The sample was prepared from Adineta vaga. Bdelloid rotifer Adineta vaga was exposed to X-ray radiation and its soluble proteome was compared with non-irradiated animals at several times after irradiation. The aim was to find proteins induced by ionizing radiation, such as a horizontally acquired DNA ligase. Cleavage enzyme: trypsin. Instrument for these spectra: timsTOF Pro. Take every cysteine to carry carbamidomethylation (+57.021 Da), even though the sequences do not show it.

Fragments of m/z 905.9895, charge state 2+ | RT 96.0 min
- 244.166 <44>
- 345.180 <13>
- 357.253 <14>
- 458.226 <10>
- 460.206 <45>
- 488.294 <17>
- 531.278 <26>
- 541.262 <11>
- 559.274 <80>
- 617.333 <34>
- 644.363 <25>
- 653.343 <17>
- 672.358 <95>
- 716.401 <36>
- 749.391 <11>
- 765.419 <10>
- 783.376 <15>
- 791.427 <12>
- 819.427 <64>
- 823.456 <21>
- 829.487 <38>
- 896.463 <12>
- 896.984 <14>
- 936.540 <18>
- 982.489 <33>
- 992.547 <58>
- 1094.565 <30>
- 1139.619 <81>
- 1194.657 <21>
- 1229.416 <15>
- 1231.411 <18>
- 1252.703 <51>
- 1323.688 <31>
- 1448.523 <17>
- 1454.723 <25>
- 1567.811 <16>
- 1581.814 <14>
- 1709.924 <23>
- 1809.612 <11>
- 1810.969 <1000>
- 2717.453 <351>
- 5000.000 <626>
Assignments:
244.166: y2
357.253: y3
488.294: y4
1581.814: y13
791.427: y13^2+
1709.924: y14
345.180: b3
460.206: b4
1323.688: b11
1454.723: b12
1567.811: b13
653.343: b11-H2O^2+
896.984: p-H2O^2+
1810.969: p
Top hit: TKDDLLFYLVDMIPK
Reliability: probable, 90%
Alternative assignments: none in contention
Chemical formula: C85H135N17O24S
Calculated monoisotopic mass: 1809.9587 Da
Mass error: +3.2 ppm
Share of listed intensity explained: 41%
Bonds covered: 7 of 14
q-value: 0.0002
From protein: Signal recognition particle 19 kDa protein (BJG266_LOCUS41812, A0A816DR66)
Protein positions: 116-130